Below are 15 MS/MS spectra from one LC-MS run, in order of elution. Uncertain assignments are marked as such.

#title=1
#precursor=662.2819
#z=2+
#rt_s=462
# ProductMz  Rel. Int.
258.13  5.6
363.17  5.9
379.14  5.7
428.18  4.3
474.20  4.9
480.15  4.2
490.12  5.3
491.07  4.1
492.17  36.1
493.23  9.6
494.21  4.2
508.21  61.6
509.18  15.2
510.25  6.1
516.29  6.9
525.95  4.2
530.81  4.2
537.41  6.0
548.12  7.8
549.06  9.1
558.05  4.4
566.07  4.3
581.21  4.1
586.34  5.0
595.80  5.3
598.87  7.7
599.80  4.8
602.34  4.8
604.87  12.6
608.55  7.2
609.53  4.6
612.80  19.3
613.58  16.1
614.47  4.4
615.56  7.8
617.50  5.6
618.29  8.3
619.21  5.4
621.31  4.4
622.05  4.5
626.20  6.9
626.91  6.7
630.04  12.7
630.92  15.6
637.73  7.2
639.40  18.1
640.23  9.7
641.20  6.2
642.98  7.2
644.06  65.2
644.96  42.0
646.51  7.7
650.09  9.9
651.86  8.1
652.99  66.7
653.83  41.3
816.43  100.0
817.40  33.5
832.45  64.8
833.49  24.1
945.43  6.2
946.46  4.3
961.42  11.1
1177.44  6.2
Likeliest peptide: M(ox)SQEPPQEM(diox)AK
How sure: 0.40
Marked peaks:
  474.20 b4-H2O
  492.17 b4
  621.31 y5-NH3
  652.99 parent-H2O 2+
  832.45 y7
  833.49 y7 M+1
  961.42 y8
  1177.44 b10

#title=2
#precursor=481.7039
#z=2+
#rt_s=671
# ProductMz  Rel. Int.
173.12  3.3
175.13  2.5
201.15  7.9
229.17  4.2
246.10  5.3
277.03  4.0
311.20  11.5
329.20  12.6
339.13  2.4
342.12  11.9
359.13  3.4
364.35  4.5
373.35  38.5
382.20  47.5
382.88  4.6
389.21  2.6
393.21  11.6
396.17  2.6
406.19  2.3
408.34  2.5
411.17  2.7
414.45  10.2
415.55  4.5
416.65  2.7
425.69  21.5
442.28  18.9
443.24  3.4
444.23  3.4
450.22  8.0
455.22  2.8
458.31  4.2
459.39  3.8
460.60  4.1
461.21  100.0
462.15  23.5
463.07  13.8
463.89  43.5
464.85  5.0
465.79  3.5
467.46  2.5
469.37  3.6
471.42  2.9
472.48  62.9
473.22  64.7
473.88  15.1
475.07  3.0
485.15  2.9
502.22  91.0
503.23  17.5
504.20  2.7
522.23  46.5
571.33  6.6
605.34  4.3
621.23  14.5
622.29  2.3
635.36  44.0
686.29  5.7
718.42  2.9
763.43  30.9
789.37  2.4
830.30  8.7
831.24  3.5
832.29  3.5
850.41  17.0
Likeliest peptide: NNLC(cam)PSGSN
How sure: 0.99
Theoretical neutral mass: 961.3923 Da
Marked peaks:
  201.15 a2
  229.17 b2
  277.03 y3
  342.12 b3
  461.21 y5
  462.15 y5 M+1
  472.48 parent-H2O 2+
  485.15 b4-NH3
  502.22 b4
  503.23 b4 M+1
  621.23 y6
  622.29 y6 M+1
  686.29 b6
  830.30 b8

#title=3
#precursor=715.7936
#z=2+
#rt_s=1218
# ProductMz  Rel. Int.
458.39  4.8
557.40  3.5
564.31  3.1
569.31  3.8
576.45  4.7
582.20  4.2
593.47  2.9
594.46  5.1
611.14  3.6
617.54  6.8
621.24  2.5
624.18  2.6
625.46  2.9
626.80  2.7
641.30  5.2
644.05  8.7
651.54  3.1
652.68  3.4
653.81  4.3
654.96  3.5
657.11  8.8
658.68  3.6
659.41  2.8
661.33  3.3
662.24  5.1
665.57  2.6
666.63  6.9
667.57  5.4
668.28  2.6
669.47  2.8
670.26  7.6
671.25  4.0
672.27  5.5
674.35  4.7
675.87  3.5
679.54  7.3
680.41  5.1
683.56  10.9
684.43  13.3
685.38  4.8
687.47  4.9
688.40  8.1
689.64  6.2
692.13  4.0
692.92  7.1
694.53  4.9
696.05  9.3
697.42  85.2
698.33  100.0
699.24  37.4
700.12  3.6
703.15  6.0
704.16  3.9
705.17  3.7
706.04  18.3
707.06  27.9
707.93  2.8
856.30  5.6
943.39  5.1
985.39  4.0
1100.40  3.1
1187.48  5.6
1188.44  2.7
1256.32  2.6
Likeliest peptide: GSVSDEEM(diox)M(ox)ELR
How sure: 0.40
Marked peaks:
  564.31 y4
  644.05 y10 2+
  707.06 parent-H2O 2+
  856.30 y6
  985.39 y7
  1100.40 y8
  1187.48 y9
  1188.44 y9 M+1
  1256.32 b11

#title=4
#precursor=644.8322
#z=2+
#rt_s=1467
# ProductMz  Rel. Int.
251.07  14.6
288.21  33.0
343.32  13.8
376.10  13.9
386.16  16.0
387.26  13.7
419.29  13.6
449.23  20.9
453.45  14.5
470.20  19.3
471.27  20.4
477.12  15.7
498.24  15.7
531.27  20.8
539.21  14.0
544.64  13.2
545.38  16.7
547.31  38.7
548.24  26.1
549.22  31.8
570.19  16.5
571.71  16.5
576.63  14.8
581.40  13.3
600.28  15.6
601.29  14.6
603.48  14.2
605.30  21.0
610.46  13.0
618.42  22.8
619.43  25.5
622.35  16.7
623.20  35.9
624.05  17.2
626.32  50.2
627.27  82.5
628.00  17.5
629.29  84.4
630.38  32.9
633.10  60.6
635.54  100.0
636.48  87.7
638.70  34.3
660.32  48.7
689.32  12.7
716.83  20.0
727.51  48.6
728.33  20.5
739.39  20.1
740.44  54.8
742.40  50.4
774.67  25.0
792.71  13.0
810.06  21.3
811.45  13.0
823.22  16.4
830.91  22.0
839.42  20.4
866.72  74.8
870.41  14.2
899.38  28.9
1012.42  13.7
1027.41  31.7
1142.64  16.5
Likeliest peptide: AIM(diox)AQLPQEQK
How sure: 0.85
Theoretical neutral mass: 1287.6493 Da
Marked peaks:
  386.16 y3-H2O
  419.29 b4
  471.27 y8 2+
  547.31 b5
  629.29 y5
  630.38 y5 M+1
  635.54 parent-H2O 2+
  660.32 b6
  739.39 b7-H2O
  742.40 y6
  870.41 y7
  1142.64 b10

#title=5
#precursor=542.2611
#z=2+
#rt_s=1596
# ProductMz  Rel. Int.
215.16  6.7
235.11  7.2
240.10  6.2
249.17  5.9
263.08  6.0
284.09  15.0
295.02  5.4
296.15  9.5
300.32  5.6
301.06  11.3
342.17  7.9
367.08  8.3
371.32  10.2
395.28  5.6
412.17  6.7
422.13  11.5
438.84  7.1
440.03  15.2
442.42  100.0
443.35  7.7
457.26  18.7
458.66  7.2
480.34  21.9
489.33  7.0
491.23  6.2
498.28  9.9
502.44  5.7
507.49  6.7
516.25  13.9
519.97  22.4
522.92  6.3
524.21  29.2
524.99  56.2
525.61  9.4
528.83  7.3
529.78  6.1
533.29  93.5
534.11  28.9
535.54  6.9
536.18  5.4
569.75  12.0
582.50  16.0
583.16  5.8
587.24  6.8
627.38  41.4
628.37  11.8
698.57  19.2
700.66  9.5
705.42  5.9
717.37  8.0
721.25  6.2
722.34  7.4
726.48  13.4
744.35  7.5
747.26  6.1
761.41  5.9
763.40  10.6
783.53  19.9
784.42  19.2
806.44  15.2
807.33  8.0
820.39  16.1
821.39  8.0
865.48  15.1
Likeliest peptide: GNEGVFIM(diox)GK
How sure: 0.90
Theoretical neutral mass: 1082.5066 Da
Marked peaks:
  284.09 b3-NH3
  301.06 b3
  457.26 b5
  480.34 y4
  533.29 parent-H2O 2+
  587.24 b6-NH3
  627.38 y5
  628.37 y5 M+1
  717.37 b7
  726.48 y6
  783.53 y7

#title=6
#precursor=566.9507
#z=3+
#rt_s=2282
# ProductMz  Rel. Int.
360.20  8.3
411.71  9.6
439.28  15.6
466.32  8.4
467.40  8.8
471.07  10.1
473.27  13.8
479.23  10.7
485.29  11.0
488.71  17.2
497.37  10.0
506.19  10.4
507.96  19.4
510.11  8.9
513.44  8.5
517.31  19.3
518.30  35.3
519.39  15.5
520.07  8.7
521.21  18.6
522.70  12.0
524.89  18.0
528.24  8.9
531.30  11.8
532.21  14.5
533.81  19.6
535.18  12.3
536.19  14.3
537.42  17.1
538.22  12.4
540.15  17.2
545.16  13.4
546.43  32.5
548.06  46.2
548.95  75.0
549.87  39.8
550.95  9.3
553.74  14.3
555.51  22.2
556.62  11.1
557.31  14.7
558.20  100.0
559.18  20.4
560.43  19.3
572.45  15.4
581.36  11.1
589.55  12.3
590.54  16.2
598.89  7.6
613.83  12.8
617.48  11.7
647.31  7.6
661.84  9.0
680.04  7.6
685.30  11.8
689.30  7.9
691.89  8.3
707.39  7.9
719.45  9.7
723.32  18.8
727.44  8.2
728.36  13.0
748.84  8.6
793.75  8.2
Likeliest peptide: TPHAEDM(diox)AELVIVGGK
How sure: 0.40
Marked peaks:
  360.20 y4
  473.27 y5
  507.96 b9 2+
  518.30 b5-H2O
  519.39 b5-H2O M+1
  524.89 y10 2+
  536.19 b5
  572.45 y6
  613.83 b11 2+
  647.31 y12 2+

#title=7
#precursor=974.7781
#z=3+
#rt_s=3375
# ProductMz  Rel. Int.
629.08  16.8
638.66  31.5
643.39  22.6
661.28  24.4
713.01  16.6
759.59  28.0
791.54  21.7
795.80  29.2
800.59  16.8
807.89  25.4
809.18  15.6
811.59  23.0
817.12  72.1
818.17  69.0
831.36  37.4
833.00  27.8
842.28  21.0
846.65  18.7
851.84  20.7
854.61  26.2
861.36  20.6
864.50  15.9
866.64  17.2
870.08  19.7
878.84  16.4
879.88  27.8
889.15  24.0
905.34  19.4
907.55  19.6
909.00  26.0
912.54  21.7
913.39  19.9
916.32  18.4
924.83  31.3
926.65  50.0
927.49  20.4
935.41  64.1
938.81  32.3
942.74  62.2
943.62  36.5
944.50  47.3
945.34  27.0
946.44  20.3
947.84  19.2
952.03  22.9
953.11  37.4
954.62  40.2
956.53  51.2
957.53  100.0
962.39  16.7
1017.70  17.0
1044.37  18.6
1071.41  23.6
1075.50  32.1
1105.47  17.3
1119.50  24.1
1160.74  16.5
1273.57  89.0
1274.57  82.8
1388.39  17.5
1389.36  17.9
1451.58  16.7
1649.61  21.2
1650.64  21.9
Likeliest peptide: EESSSGSSHAVM(diox)DISLPTGISANEEDLK
How sure: 0.35
Marked peaks:
  851.84 y16 2+
  905.34 y8
  924.83 b18 2+
  953.11 b19 2+
  1075.50 y10
  1273.57 y12
  1649.61 b16
  1650.64 b16 M+1

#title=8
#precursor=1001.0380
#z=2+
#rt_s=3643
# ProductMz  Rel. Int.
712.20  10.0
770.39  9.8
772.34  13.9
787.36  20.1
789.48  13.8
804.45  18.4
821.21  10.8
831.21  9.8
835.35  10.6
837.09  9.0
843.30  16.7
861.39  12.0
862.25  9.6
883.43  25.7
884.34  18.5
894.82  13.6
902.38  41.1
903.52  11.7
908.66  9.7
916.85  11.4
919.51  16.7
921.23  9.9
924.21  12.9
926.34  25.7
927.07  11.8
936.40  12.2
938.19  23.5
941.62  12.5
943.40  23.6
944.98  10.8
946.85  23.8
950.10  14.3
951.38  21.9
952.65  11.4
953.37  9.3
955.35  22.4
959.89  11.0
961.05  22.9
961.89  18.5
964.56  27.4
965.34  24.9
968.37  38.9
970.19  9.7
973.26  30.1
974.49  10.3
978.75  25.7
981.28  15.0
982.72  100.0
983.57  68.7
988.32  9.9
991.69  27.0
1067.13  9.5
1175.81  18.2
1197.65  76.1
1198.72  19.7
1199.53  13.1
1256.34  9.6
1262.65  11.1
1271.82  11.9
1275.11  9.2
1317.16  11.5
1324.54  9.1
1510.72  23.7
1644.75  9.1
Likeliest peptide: YDVIANQPVVIDNGSGVIK
How sure: 0.65
Marked peaks:
  772.34 y8-NH3
  787.36 b7-NH3
  789.48 y8
  804.45 b7
  883.43 b8-H2O
  902.38 y9
  903.52 y9 M+1
  919.51 y18 2+
  1197.65 y12
  1198.72 y12 M+1
  1510.72 y15

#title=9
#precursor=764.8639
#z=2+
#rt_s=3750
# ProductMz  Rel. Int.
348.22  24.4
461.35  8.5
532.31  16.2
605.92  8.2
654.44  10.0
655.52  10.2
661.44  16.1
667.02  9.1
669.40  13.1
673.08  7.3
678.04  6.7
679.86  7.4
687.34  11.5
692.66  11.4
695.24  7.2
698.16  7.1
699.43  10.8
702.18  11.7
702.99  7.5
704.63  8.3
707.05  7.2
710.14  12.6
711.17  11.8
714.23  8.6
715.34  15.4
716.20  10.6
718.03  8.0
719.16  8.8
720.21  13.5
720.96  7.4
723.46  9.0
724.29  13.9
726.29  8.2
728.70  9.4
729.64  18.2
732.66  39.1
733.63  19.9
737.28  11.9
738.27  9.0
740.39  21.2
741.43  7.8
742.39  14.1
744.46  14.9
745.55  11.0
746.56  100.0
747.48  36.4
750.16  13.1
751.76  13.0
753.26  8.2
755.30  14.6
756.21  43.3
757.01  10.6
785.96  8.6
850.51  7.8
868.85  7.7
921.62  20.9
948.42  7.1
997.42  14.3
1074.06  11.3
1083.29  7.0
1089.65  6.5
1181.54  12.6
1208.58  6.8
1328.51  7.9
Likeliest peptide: VTDEM(diox)FLEALNSK
How sure: 0.85
Theoretical neutral mass: 1527.7127 Da
Marked peaks:
  348.22 y3
  461.35 y4
  532.31 y5
  661.44 y6
  715.34 y12 2+
  737.28 b6-H2O
  755.30 b6
  756.21 parent-H2O 2+
  850.51 b7-H2O
  921.62 y8
  997.42 b8
  1181.54 b10
  1328.51 y11

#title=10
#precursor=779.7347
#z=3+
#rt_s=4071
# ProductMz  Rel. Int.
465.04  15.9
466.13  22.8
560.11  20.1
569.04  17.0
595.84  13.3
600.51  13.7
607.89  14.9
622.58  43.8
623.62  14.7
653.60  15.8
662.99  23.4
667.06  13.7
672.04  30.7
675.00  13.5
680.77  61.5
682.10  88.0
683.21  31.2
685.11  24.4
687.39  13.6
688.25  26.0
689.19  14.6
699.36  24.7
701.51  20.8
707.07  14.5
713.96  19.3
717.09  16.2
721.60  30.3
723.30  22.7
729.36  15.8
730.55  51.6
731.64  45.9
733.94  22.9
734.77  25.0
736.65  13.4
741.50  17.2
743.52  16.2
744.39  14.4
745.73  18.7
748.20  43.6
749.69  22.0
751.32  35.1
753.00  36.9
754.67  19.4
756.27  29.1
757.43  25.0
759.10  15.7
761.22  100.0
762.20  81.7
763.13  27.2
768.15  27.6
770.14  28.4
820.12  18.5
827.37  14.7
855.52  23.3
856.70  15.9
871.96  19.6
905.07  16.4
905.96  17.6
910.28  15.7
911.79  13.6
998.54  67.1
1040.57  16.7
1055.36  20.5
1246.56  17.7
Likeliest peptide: NDLDAVALM(diox)HPDGSAVVVVLNR
How sure: 0.35
Marked peaks:
  600.51 y5
  662.99 b12 2+
  682.10 y13 2+
  699.36 y6 or b7
  734.77 b14 2+
  820.12 y15 2+ or b16 2+
  855.52 y16 2+
  905.07 y17 2+

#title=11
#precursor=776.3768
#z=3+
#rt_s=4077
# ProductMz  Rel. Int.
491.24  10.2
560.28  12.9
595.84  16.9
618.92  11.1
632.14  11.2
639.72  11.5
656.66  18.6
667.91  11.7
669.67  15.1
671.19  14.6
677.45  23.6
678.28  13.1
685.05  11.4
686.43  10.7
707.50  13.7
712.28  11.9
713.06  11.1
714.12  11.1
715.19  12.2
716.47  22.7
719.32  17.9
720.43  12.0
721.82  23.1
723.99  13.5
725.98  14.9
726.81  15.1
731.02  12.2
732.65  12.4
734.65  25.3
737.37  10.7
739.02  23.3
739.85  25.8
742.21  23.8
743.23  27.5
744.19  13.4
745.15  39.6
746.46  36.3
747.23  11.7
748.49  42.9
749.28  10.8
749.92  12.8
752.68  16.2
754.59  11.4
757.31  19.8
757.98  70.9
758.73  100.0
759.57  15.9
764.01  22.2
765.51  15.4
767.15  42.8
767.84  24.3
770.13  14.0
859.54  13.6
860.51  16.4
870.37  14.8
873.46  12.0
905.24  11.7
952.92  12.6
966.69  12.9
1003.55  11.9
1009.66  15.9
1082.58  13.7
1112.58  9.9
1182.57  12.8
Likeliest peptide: none found

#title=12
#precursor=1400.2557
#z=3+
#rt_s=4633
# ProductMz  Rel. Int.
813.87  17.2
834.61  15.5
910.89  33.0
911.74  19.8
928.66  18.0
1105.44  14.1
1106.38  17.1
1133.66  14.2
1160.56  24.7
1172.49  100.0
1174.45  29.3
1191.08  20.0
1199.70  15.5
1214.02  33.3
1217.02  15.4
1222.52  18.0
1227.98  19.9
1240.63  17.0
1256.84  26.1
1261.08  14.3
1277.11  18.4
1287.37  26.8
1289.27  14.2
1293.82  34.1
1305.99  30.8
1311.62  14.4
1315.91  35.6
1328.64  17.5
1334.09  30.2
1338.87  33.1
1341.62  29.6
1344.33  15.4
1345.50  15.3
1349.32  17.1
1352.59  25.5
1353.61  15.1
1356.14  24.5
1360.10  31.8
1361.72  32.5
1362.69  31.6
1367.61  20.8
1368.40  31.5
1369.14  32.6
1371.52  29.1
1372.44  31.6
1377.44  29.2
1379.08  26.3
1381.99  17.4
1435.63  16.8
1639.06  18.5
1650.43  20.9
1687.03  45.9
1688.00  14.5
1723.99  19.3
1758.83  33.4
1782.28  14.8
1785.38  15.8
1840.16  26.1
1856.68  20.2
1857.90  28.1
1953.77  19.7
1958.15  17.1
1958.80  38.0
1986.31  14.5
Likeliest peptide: no peptide assigned

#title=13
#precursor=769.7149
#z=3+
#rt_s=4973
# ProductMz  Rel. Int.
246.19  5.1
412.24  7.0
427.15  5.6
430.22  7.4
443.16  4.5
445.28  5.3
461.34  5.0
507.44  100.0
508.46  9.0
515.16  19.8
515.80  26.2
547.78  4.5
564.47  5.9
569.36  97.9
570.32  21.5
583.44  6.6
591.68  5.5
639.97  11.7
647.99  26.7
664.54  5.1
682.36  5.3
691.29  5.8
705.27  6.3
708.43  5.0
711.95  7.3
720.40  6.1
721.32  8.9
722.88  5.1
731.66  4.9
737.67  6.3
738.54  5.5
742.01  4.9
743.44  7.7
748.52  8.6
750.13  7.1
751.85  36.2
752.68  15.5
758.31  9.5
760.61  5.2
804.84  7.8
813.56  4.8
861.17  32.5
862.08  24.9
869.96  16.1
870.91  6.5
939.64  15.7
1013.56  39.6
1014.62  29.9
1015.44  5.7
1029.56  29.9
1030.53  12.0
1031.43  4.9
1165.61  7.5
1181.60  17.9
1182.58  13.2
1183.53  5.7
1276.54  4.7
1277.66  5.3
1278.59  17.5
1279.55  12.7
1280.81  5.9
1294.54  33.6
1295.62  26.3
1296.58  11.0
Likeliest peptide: GTEAAGAM(ox)FLEAIPM(diox)SIPPEVK
How sure: 0.40
Marked peaks:
  246.19 y2
  412.24 b5-H2O
  430.22 b5
  515.16 y9 2+
  547.78 b11 2+
  569.36 y5
  570.32 y5 M+1
  583.44 b12 2+
  639.97 b13 2+
  664.54 y6-H2O
  682.36 y6
  705.27 b8
  813.56 b16 2+
  861.17 b17-H2O 2+
  869.96 b17 2+
  939.64 y17 2+
  1029.56 y9
  1030.53 y9 M+1
  1165.61 b12
  1278.59 b13
  1279.55 b13 M+1

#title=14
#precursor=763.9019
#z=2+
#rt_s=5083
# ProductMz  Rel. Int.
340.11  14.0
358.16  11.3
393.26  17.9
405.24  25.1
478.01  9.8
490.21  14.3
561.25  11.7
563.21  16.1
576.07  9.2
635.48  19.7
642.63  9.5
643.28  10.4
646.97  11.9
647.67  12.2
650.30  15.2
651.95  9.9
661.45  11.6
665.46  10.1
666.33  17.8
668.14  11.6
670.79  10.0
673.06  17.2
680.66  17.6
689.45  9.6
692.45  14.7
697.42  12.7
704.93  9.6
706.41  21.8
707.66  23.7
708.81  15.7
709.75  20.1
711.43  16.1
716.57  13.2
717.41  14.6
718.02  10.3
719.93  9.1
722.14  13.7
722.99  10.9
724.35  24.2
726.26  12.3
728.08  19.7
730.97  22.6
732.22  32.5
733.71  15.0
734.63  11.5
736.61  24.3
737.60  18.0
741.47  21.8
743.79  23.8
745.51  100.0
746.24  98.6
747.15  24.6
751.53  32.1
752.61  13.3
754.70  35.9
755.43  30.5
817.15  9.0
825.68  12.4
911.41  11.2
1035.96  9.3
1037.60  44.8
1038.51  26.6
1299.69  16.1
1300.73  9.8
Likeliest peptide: none found

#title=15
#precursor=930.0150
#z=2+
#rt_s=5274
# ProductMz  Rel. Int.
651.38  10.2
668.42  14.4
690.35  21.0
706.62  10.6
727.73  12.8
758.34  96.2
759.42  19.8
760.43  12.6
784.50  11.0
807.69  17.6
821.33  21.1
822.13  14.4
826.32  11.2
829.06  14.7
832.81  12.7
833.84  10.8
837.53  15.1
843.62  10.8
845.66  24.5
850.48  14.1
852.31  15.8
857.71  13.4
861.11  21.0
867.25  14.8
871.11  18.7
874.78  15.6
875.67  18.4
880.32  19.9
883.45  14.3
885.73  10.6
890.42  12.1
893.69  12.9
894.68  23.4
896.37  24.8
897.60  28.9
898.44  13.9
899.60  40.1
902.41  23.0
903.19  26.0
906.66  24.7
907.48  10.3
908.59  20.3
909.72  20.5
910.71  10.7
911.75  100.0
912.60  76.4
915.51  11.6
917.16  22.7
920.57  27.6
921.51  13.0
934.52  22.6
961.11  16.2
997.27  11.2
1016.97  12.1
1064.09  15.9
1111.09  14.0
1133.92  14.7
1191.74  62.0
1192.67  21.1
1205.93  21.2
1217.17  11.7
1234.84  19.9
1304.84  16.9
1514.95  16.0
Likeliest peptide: ESQPLLGTVIDGM(diox)LLLK
How sure: 0.80
Marked peaks:
  651.38 b6-NH3
  668.42 b6
  758.34 y14 2+
  821.33 y7
  826.32 b8
  934.52 y8
  1191.74 y11
  1304.84 y12
  1514.95 y14

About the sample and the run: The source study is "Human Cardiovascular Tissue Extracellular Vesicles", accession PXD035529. Sample conditions: organism: Homo sapiens; material: aortic valve tissue extracellular vesicles. The peptides result from digestion with trypsin. Fragmentation: CID; instrument: Orbitrap Fusion Lumos. The fragment scans are low resolution (about ±0.5 m/z).